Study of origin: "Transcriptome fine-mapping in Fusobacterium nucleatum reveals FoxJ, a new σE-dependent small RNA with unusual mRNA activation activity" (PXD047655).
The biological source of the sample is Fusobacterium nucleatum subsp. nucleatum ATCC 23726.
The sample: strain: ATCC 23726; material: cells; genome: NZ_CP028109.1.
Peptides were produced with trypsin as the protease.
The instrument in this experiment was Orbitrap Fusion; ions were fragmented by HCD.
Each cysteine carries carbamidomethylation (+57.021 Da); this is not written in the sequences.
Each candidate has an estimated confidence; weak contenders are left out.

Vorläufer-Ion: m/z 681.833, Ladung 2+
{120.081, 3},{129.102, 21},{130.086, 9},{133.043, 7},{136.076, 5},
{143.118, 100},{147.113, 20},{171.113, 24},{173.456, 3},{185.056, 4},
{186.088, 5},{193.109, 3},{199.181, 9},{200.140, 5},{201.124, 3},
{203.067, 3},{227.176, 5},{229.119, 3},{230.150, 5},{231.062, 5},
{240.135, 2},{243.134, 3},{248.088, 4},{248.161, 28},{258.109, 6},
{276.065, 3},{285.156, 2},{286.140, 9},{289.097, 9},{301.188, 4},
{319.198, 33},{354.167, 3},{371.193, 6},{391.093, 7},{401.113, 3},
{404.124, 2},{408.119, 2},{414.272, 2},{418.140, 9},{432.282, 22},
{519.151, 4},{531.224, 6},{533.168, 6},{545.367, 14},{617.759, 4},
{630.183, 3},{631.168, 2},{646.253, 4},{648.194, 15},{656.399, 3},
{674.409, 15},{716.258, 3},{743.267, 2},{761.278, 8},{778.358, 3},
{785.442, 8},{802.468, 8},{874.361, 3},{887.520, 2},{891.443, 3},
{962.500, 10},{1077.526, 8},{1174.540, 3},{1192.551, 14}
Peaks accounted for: 147.11 is y1 +K; 248.16 is y2 +T; 319.20 is y3 +A; 432.28 is y4 +L; 545.37 is y5 +L; 674.41 is y6 +E; 802.47 is y7 +Q; 962.50 is y8 +C; 1077.53 is y9 +D; 1192.55 is y10 +D; 171.11 is b2 +GI; 286.14 is b3 +D; 129.10 is y1-H2O; 130.09 is y1-NH3; 230.15 is y2-H2O; 301.19 is y3-H2O; 414.27 is y4-H2O; 656.40 is y6-H2O; 785.44 is y7-NH3; 1174.54 is y10-H2O; 143.12 is a2; 199.18 is internal LL-CO; 201.12 is internal ID-CO; 203.07 is internal DD-CO; 227.18 is internal LL; 229.12 is internal ID; 231.06 is internal DD; 243.13 is internal EL; 258.11 is internal QE; 276.07 is internal DC; 289.10 is internal CQ; 371.19 is internal QEL; 391.09 is internal DDC; 404.12 is internal DCQ; 418.14 is internal CQE; 519.15 is internal DDCQ; 531.22 is internal CQEL; 533.17 is internal DCQE; 133.04 is C(cam) immonium
Ranked matches:
  GIDDCQELLATK 0.99
PTMs: only the fixed ones; Calculated monoisotopic mass: 1361.6497 Da; Share of listed intensity explained: 82%; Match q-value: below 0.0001; Measured neutral mass: 1361.651 Da; Residues whose order the peaks leave open: G1-I2